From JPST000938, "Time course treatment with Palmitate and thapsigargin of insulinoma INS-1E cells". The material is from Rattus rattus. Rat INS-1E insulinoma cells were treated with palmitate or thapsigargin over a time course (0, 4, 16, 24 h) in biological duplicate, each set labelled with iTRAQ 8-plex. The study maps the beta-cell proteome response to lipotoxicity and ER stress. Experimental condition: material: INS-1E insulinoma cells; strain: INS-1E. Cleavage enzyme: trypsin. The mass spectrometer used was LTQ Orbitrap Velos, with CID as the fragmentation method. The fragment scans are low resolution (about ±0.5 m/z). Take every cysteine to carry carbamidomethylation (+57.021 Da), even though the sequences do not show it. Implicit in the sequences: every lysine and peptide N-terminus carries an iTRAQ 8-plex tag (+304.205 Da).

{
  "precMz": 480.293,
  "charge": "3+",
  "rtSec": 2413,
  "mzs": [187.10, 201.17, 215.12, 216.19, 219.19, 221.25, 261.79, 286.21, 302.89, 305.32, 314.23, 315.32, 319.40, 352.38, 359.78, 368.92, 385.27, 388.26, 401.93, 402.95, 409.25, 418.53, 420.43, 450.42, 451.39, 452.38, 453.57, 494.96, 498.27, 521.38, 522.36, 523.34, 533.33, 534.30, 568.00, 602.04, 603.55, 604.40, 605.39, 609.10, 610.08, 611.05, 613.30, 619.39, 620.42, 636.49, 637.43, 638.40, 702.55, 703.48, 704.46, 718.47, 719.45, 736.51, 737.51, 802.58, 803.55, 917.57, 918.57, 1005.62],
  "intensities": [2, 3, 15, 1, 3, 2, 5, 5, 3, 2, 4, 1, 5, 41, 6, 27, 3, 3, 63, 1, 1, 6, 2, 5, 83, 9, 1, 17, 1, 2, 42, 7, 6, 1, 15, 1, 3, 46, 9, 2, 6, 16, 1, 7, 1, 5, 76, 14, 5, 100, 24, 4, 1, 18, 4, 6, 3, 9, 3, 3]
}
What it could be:
1. DLAVVDAK	0.99
PTMs: only the fixed ones; Chemical formula: C50[13C]14H111N15[15N]2O19; Monoisotopic mass: 1437.8653 Da; Matched intensity: 85%; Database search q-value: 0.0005; Source protein: Exocyst complex component 1 (Exoc1, A0A8I5ZLJ5); Protein positions: 74-81; Order not fixed by the main ion series: none
Ions assigned: y2²⁺ = 261.79 | y3²⁺ = 319.40 | b4²⁺ = 352.38 | y4-H2O²⁺ = 359.78 | y4²⁺ = 368.92 | b5²⁺ = 401.93 | y5²⁺ = 418.53 | b1 = 420.43 | b6-H2O²⁺ = 450.42 | y1 = 451.39 | y1 M+1 = 452.38 | b7²⁺ = 494.96 | y2 = 522.36 | y2 M+1 = 523.34 | b2 = 533.33 | b2 M+1 = 534.30 | b3 = 604.40 | b3 M+1 = 605.39 | y3-H2O = 619.39 | y3-H2O M+1 = 620.42 | y3 = 637.43 | y3 M+1 = 638.40 | b4 = 703.48 | b4 M+1 = 704.46 | y4-H2O = 718.47 | y4-H2O M+1 = 719.45 | y4 = 736.51 | y4 M+1 = 737.51 | b5 = 802.58 | b5 M+1 = 803.55 | b6 = 917.57 | b6 M+1 = 918.57